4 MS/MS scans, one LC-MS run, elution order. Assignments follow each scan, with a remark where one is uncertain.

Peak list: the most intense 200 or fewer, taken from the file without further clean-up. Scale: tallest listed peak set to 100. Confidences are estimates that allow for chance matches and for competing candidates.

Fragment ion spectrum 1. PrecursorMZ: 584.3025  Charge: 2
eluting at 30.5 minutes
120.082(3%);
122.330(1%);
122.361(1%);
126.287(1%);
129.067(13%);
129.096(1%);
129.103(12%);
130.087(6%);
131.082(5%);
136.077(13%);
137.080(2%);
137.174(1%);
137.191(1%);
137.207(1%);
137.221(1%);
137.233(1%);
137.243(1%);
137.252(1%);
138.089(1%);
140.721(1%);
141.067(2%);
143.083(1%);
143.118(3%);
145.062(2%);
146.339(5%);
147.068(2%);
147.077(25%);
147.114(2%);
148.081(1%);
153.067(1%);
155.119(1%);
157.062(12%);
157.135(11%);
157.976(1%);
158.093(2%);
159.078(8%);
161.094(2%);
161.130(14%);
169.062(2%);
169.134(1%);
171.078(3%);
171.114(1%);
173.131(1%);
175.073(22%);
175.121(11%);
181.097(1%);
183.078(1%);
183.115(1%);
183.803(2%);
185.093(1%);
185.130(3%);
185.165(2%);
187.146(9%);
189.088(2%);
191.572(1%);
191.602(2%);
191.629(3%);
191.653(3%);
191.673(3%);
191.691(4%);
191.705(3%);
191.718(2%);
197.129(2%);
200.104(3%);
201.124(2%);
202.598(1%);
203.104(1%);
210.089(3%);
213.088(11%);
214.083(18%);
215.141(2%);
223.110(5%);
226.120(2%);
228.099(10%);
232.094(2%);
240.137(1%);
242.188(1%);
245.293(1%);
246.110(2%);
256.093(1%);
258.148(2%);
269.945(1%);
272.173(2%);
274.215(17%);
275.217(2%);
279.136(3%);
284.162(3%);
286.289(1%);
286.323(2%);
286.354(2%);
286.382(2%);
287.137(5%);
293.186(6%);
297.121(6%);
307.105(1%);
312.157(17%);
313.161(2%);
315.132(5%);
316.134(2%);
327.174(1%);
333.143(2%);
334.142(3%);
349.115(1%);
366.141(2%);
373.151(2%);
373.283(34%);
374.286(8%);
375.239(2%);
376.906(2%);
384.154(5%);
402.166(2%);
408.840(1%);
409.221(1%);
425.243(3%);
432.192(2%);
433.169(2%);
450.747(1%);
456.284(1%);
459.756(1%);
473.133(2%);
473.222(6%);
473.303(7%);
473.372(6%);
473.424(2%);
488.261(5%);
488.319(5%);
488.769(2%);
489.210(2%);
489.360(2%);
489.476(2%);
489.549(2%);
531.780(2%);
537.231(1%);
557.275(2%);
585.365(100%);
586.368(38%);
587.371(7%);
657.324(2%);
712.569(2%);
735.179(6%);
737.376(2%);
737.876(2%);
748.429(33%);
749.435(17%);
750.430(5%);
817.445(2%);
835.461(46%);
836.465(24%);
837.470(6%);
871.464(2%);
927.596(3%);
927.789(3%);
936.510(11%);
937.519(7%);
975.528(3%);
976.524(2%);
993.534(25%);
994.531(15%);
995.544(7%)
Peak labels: no assignments
Match: none found
Observed mass: 1166.590 Da

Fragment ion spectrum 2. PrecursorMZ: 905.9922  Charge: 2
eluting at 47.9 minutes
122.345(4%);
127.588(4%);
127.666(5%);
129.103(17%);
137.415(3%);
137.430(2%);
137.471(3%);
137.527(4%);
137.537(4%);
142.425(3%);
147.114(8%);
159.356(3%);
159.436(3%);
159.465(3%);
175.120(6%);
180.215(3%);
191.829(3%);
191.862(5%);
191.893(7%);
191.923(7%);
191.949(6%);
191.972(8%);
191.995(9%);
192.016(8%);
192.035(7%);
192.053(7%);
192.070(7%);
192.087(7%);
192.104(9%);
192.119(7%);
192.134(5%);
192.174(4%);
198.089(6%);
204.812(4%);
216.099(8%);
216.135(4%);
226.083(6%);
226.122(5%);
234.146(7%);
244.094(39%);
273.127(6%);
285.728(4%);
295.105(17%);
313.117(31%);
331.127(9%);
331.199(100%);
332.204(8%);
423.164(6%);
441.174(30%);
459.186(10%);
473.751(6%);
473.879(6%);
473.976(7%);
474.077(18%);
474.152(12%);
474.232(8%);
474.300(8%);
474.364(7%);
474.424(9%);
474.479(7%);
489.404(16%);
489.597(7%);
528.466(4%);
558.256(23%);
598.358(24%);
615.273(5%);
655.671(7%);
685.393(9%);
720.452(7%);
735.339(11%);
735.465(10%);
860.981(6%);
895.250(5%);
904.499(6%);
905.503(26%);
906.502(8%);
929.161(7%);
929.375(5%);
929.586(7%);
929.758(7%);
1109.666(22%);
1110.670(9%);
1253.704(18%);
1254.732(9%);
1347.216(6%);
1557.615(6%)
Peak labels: y1 +K 147.11, y2 +S 234.15, y3 +P 331.20, y6 +PAV 598.36, y7 +S 685.39, y11 1109.67, b3 +[+27.9949]-GGT 244.09, b4 +S 331.13, b5 +Q 459.19, b6 +V 558.26, b7 +G 615.27, y1-H2O 129.10, y2-H2O 216.14, b3-H2O 226.08, b4-H2O 313.12, b5-H2O 441.17, a3 216.10, y3 isotope 332.20, y11 isotope 1110.67
Match: [+27.9949]-GGTSQVGSPTLLSPAVPSK - good
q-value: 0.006 | Observed mass: 1809.970 Da

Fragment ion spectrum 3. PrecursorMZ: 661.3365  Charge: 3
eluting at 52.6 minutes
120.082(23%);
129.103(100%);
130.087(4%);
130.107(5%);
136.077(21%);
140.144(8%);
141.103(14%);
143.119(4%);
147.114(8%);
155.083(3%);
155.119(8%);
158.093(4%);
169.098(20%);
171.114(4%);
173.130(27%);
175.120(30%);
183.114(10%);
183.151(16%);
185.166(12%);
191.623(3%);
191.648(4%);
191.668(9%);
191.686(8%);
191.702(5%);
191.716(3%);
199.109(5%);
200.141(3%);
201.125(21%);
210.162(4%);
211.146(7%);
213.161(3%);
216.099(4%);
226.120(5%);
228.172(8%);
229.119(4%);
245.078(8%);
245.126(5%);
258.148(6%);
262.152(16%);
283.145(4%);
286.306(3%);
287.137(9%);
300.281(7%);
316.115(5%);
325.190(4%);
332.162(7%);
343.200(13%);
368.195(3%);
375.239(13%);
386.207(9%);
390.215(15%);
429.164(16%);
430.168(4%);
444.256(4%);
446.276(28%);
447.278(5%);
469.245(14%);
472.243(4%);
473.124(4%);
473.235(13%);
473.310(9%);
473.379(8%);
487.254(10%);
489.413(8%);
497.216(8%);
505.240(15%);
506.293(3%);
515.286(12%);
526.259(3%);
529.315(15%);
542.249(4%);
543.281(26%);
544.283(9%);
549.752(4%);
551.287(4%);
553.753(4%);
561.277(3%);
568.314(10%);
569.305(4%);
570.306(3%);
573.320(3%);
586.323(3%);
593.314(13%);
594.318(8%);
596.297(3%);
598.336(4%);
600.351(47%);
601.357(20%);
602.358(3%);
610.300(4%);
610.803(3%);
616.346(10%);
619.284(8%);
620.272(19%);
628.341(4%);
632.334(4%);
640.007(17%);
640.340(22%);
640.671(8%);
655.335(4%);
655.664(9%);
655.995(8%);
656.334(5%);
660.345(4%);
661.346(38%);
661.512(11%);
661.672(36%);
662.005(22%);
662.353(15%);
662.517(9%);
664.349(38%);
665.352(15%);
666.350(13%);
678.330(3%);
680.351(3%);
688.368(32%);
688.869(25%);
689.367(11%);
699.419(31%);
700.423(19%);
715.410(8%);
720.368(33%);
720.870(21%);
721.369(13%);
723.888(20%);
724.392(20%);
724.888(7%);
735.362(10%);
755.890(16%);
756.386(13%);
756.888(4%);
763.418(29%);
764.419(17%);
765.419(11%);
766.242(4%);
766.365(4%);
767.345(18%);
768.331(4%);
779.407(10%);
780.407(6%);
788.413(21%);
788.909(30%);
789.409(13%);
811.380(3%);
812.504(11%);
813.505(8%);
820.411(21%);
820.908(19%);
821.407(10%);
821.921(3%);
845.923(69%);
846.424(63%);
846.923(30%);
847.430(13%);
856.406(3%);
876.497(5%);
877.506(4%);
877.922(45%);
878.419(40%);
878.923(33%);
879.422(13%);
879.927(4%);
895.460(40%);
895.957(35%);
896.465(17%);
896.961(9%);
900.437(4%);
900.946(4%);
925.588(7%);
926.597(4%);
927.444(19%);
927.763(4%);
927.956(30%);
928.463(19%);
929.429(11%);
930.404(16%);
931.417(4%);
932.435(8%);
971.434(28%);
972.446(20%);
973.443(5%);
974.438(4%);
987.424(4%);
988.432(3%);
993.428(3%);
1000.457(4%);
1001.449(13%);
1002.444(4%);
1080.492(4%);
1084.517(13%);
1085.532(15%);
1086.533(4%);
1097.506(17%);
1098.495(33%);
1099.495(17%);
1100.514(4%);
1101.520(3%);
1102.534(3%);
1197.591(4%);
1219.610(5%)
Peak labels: y1 +R 175.12, y2 +S 262.15, y3 +L 375.24, y4 +A 446.28, y5 +M[+15.9949] 593.31, y6 +A 664.35, y7 +V 763.42, y8 +L 876.50, y13++ 720.37, y14++ +A 755.89, y15++ +E 820.41, y16++ +D 877.92, b2 +KV 228.17, b3 +D 343.20, b4 +E 472.24, b5 +A 543.28, b8 +PSE 856.41, b9 +D[+21.9819] 993.43, b9++ 497.22, b10++ +L 553.75, b11++ +L 610.30, y1-NH3 158.09, y2-NH3 245.13, y5-CH4SO 529.32, y6-CH4SO 600.35, y7-CH4SO 699.42, y8-CH4SO 812.50, y9-CH4SO 925.59, y13-CH4SO++ 688.37, y14-CH4SO++ 723.89, y15-CH4SO++ 788.41, y16-CH4SO++ 845.92, b2-H2O 210.16, b2-NH3 211.15, b3-H2O 325.19, b5-NH3 526.26, a5 515.29, parent-CH4SO+++ 640.01, parent-H2O+++ 655.34, parent-NH3+++ 655.66, internal DEA 316.12, y4 isotope 447.28, b5 isotope 544.28, y5 isotope 594.32, y6-CH4SO isotope 601.36, y6-CH4SO 2nd isotope 602.36, b11++ isotope 610.80, parent-CH4SO+++ isotope 640.34, parent-CH4SO+++ 2nd isotope 640.67, parent-NH3+++ isotope 656.00, parent-NH3+++ 2nd isotope 656.33, y6 isotope 665.35, y6 2nd isotope 666.35, y13-CH4SO++ isotope 688.87, y13-CH4SO++ 2nd isotope 689.37, y7-CH4SO isotope 700.42, y13++ isotope 720.87, y13++ 2nd isotope 721.37, y14-CH4SO++ isotope 724.39, y14-CH4SO++ 2nd isotope 724.89, y14++ isotope 756.39, y14++ 2nd isotope 756.89, y7 isotope 764.42, y7 2nd isotope 765.42, y15-CH4SO++ isotope 788.91, y15-CH4SO++ 2nd isotope 789.41, y8-CH4SO isotope 813.51, y15++ isotope 820.91, y15++ 2nd isotope 821.41, y16-CH4SO++ isotope 846.42, y16-CH4SO++ 2nd isotope 846.92, y16-CH4SO++ 3rd isotope 847.43, y8 isotope 877.51, y16++ isotope 878.42, y16++ 2nd isotope 878.92, y16++ 3rd isotope 879.42, y9-CH4SO isotope 926.60
Match: KVDEAPSEDLLVAM[+15.9949]ALSR with a sodium ion in place of a proton (+21.982 Da) (unlocalised) - good
Observed mass: 1980.988 Da

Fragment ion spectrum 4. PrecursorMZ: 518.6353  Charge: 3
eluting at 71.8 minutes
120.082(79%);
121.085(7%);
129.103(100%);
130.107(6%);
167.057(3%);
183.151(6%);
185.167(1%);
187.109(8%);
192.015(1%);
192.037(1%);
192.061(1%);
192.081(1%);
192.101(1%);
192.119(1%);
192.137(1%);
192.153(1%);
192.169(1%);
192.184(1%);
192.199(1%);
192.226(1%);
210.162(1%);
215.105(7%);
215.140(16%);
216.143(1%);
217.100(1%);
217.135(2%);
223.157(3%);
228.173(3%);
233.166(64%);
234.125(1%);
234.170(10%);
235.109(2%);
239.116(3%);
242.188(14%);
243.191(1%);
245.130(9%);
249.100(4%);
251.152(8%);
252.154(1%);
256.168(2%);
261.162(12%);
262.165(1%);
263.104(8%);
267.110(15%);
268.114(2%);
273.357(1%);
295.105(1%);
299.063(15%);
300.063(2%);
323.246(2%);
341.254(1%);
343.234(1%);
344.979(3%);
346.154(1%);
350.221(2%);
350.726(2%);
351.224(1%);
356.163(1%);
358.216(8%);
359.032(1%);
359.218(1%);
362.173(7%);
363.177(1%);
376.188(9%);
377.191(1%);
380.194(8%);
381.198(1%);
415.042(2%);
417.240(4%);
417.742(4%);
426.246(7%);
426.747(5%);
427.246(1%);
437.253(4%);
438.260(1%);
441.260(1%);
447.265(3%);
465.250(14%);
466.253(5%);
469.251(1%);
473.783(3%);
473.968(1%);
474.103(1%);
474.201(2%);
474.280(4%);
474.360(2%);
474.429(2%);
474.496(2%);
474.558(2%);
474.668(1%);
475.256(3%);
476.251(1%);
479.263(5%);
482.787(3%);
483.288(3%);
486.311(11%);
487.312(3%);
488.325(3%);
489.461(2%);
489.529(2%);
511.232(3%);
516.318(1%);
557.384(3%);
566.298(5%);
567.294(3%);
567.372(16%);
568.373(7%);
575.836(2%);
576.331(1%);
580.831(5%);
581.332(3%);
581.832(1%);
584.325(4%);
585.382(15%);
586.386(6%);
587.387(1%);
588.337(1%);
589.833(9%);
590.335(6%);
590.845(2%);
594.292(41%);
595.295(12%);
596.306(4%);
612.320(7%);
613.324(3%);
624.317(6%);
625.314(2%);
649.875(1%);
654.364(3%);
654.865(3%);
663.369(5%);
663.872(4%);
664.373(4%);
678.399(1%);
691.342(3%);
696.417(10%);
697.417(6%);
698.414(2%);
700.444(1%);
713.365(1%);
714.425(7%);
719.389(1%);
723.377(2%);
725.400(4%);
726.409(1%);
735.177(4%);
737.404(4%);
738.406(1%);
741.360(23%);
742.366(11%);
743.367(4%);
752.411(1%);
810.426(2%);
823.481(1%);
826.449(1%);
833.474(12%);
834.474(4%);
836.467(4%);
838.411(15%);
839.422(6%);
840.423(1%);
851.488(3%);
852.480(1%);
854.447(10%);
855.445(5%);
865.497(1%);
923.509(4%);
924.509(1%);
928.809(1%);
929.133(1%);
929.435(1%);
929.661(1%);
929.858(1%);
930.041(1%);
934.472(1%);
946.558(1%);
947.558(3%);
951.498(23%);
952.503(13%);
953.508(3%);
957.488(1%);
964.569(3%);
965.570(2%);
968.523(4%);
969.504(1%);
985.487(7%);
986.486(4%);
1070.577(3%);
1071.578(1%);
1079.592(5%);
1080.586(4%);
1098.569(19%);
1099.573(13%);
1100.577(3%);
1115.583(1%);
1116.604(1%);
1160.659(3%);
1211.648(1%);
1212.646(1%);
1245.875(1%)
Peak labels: y2 +VP 215.14, y3 +K 343.23, y6 +PFL 700.44, b2 +LF 261.16, b3 +D 376.19, b4 +V 475.26, b5 +L 588.34, b6 +H 725.40, b7 +E 854.45, b8 +P 951.50, b8++ 476.25, b9 +F 1098.57, b10 +L 1211.65, a2 233.17, a4 447.27, a7 826.45, a8 923.51, a9 1070.58, internal LKV 341.25, internal VLH 350.22, internal PFL 358.22, internal FDV 362.17, internal LHE 380.19, internal DVLH 465.25, internal VLHE 479.26, internal PFLK 486.31, internal FLKV 488.33, internal HEPF 511.23, internal PFLKV 585.38, Imm-F 120.08, Imm-F isotope 121.09, y2 isotope 216.14, a2 isotope 234.17, b2 isotope 262.17, internal PFL isotope 359.22, internal FDV isotope 363.18, b3 isotope 377.19, internal LHE isotope 381.20, internal DVLH isotope 466.25, internal PFLK isotope 487.31, internal PFLKV isotope 586.39, internal PFLKV 2nd isotope 587.39, b6 isotope 726.41, b7 isotope 855.45, a8 isotope 924.51, b8 isotope 952.50, b8 2nd isotope 953.51, a9 isotope 1071.58, b9 isotope 1099.57, b9 2nd isotope 1100.58, b10 isotope 1212.65
Match: LFDVLHEPFLKVP - tentative
Observed mass: 1552.884 Da

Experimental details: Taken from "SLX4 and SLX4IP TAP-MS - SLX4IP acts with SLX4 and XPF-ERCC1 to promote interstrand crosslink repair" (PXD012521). organism=Homo sapiens. Digestion enzyme: trypsin. For these measurements the instrument was Q Exactive and fragmentation was done by HCD.